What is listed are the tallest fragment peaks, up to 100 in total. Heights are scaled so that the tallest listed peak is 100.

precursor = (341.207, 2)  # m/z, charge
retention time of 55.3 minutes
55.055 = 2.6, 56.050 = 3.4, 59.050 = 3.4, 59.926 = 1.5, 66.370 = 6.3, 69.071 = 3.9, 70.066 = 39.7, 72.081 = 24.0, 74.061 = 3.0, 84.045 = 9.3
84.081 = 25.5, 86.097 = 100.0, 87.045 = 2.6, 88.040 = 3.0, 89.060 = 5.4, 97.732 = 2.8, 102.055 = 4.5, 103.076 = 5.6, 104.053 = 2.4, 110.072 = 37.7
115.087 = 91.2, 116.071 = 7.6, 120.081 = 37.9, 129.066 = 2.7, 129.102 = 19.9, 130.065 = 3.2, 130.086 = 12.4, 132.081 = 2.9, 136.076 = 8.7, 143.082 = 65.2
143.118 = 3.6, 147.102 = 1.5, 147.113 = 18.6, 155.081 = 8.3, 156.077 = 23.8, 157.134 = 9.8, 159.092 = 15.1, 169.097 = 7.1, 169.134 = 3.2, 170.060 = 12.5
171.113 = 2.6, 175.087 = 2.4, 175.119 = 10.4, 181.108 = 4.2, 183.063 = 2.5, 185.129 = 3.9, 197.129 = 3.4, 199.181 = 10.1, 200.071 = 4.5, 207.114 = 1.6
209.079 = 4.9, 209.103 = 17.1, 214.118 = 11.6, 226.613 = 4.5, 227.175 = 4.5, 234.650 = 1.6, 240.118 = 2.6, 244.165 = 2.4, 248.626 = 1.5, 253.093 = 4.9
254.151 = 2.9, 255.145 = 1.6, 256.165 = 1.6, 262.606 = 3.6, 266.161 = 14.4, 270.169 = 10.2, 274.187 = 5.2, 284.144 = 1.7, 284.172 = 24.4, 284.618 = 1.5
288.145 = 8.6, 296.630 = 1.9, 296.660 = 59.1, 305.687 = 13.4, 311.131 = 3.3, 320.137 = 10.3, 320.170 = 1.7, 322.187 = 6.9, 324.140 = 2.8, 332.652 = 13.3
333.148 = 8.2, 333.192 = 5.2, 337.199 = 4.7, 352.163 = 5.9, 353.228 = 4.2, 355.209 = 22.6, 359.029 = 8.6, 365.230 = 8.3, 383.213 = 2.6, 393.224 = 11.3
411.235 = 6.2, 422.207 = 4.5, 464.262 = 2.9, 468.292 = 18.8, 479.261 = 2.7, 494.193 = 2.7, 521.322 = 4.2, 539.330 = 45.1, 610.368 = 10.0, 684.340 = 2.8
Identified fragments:
y(1): 147.113
y(2): 284.172
y(3): 355.209
y(4): 468.292
y(4)++: 234.650
y(5): 539.330
y(5)++: 270.169
y(6): 610.368
y(6)++: 305.687
b(2): 143.082
b(3): 214.118
y(1)-H2O: 129.102
y(1)-NH3: 130.086
y(2)-H2O: 266.161
y(3)-H2O: 337.199
a(2): 115.087
internal-AL-CO: 157.134
internal-AH-CO: 181.108
internal-AL: 185.129
internal-AH: 209.103
internal-AAL: 256.165
internal-LAH: 322.187
internal-ALAH: 393.224
imm K-NH3: 84.081
imm L/I: 86.097
imm H: 110.072
Candidate: AAALAHK, probability 0.99
Modified residues: none | Bond coverage: 6 of 6 | Measured neutral mass: 680.399 Da | Order taken from the database: none

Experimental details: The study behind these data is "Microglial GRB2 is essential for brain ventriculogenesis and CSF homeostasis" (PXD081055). The sample was taken from Mus musculus. Recorded for this sample: material: whole brain; genotype: wild type (Grb2 fl/fl control). Peptides were generated by digestion with trypsin. Instrument: Q Exactive Plus, HCD.